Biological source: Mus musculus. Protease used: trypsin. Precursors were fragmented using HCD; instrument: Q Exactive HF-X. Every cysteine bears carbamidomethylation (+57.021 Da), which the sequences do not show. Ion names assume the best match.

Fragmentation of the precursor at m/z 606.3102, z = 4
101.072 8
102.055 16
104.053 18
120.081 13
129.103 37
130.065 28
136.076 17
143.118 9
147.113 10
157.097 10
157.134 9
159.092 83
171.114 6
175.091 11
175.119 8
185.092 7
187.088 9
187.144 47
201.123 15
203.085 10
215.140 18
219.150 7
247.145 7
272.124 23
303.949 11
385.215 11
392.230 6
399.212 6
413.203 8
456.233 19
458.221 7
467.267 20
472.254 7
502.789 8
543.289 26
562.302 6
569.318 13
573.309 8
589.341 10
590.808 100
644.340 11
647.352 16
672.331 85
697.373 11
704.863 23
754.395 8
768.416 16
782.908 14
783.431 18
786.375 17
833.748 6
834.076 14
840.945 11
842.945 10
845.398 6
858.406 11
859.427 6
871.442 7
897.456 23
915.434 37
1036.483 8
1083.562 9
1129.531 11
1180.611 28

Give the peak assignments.
| m/z | ion |
|---|---|
| 175.119 | y(1) +R |
| 399.212 | y(3) +SH |
| 456.233 | y(4) +G |
| 569.318 | y(5) +L |
| 697.373 | y(6) +Q |
| 768.416 | y(7) +A |
| 897.456 | y(8) +E |
| 1083.562 | y(10) +SV |
| 1180.611 | y(11) +P |
| 590.808 | y(11)^2 |
| 647.352 | y(12)^2 +L |
| 704.863 | y(13)^2 +D |
| 754.395 | y(14)^2 +V |
| 782.908 | y(15)^2 +G |
| 385.215 | b(3) +RID |
| 472.254 | b(4) +S |
| 543.289 | b(5) +A |
| 672.331 | b(6) +E |
| 858.406 | b(7) +W |
| 915.434 | b(8) +G |
| 458.221 | b(8)^2 |
| 1129.531 | b(10) +VD |
| 644.340 | a(6) |
| 129.103 | int(GV-CO) |
| 143.118 | int(LG-CO) |
| 157.097 | int(GV) |
| 171.114 | int(LG) |
| 185.092 | int(PS) |
| 272.124 | int(GVD) |
| 413.203 | int(DLPS) |
| 101.072 | Imm-Q |
| 102.055 | Imm-E |
| 159.092 | Imm-W |

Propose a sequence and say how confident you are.
RIDSAEWGVDLPSVEAQLGSHR
Confidence: confident

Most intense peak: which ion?
The peak at m/z 590.808 is y(11)^2: the last 11 residues (PSVEAQLGSHR), charge 2+.

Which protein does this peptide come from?
Plectin (Plec, Q9QXS1), residues 683 to 704.

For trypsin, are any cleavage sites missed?
1, after R1.

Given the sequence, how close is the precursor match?
With a calculated m/z of 606.3082, the error comes to +3.3 ppm.